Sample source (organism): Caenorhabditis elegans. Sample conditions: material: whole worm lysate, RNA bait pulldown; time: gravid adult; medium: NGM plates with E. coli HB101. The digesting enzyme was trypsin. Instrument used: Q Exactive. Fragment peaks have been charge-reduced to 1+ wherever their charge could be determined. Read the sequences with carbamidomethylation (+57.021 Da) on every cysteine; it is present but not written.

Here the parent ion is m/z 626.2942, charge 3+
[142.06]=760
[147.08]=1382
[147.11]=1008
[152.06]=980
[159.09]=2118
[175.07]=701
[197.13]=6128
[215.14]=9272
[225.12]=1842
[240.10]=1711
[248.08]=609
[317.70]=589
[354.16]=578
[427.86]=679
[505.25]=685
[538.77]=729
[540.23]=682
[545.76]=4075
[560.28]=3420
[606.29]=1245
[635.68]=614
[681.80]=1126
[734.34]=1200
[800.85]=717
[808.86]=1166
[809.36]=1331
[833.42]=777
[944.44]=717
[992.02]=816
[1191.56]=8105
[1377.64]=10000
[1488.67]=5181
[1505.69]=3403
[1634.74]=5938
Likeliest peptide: EIEQWTSEREAENQK
Match probability: 99%
Modified residues: none; Share of listed intensity explained: 67%; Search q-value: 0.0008; Species: Caenorhabditis elegans; Order not fixed by the main ion series: E1-I2, S7-E12, N13-Q14
Ion assignments: y1 = 147.11, y9^2 = 545.76, y10 = 1191.56, y11 = 1377.64, y12 = 1505.69, y13 = 1634.74, b12 = 1488.67, y13-18^2 = 808.86, y13-17^2 = 809.36, b2-18 = 225.12, b3-18 = 354.16, a2 = 215.14, Imm-W = 159.09